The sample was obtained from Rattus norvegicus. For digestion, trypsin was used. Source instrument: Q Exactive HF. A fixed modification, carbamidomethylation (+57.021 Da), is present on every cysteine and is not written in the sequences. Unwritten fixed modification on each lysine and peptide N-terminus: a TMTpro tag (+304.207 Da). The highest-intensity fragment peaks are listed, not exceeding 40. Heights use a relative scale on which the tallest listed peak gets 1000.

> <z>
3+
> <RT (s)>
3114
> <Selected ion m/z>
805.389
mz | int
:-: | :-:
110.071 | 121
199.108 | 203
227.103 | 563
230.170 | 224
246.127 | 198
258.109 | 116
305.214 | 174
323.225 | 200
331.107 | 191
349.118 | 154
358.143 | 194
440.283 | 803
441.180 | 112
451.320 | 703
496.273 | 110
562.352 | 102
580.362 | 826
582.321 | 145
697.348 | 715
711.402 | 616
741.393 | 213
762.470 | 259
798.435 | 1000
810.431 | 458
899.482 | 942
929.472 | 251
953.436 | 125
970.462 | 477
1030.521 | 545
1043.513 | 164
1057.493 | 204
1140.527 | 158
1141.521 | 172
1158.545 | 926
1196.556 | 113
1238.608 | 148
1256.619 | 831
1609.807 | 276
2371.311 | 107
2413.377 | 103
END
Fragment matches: y1 +K 451.320, y2 +E 580.362, y3 +M 711.402, y4 +S 798.435, y5 +T 899.482, y6 +M 1030.521, y8 +PE 1256.619, b5 929.472, b6 +N 1043.513, b7 +D 1158.545, y2-H2O 562.352, y8-H2O 1238.608, b7-H2O 1140.527, b7-NH3 1141.521, PE-CO internal 199.108, PE internal 227.103, PEM internal 358.143, whole tag 305.214
Assignment: TSCLYNDPEMTSMEK
Reliability: confident
Other contenders: none in contention
Modified residues: only the fixed ones; Elemental formula: C89[13C]14H166N20[15N]4O35S3; Calculated monoisotopic mass: 2413.1461 Da; Share of listed intensity explained: 61%; Backbone bonds with an ion: 9 of 14; Observed mass: 2413.145 Da